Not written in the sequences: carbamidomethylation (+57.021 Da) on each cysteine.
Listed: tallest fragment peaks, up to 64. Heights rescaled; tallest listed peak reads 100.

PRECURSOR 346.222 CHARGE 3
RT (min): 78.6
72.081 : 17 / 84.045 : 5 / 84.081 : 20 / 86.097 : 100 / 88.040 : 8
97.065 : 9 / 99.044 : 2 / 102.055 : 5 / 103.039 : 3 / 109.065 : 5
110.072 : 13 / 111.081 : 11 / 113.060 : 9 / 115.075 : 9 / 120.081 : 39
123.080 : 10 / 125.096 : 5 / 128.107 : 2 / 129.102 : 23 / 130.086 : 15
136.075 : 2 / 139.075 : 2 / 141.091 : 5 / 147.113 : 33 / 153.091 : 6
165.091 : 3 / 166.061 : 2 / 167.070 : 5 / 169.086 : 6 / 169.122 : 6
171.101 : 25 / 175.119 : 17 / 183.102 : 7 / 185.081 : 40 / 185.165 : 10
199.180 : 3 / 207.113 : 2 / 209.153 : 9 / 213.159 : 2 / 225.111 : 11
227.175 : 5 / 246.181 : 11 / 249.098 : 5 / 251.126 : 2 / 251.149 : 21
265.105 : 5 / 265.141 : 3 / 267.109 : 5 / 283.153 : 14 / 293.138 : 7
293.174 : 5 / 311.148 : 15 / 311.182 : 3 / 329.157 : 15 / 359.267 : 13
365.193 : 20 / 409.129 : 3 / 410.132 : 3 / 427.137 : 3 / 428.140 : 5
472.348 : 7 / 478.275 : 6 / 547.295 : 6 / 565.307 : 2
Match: IHNLSILVK
ID confidence: 99%
Mods: none; Intensity explained: 50%; Protein match: Girdin (Ccdc88a, Q5SNZ0); Organism: Mus musculus
Peak labels: immonium V 72.081, immonium K-NH3 84.081, immonium L/I 86.097, immonium H 110.072, y_1-H2O 129.102, y_1-NH3 130.086, y_1 147.113, b_3²⁺ 183.102, internal-LV-CO 185.165, internal-IL-CO 199.180, internal-LV 213.159, internal-IL 227.175, y_2 246.181, b_2 251.149, b_5²⁺ 283.153, y_3 359.267, b_3 365.193, y_4 472.348, b_4 478.275, b_5-H2O 547.295, b_5 565.307

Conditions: The sample material stems from Mus musculus. The proteins had been digested by trypsin. MS used: Q Exactive Plus.